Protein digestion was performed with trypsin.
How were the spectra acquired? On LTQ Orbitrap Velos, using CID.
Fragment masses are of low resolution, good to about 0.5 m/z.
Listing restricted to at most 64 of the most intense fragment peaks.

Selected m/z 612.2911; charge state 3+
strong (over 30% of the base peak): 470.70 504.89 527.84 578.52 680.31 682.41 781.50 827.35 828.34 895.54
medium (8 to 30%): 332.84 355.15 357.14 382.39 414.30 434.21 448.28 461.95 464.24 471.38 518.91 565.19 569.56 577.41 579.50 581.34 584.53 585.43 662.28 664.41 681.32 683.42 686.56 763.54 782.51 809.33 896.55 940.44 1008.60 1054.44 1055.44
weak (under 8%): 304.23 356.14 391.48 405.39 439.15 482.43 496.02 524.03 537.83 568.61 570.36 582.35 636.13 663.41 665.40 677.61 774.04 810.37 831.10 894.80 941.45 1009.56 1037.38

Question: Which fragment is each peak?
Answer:
304.23 → y2
414.30 → y6^2
434.21 → b1
464.24 → y3
470.70 → y7^2
504.89 → b6^2
518.91 → y8-18^2
527.84 → y8^2
565.19 → y4
569.56 → b7-18^2
577.41 → y9^2
578.52 → b7^2
581.34 → b2
582.35 → b2 iso1
662.28 → y5-18
663.41 → y5-18 iso1
664.41 → b3-18
665.40 → b3-18 iso1
680.31 → y5
681.32 → y5 iso1
682.41 → b3
683.42 → b3 iso1
686.56 → b9^2
763.54 → b4-18
781.50 → b4
782.51 → b4 iso1
809.33 → y6-18
810.37 → y6-18 iso1
827.35 → y6
828.34 → y6 iso1
831.10 → b11^2
895.54 → b5
896.55 → b5 iso1
940.44 → y7
941.45 → y7 iso1
1008.60 → b6
1009.56 → b6 iso1
1054.44 → y8
1055.44 → y8 iso1

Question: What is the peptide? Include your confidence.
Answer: [iTRAQ8plex]-EFTVNIM[Oxidation]DTC[Carbamidomethyl]ER 0.99

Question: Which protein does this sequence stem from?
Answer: DnaJ homolog subfamily A member 3, mitochondrial (Dnaja3, A6K4R9, Rattus norvegicus), residues 227 to 238.

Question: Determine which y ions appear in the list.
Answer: y2, y3, y4, y5, y6, y7, y8 and y9.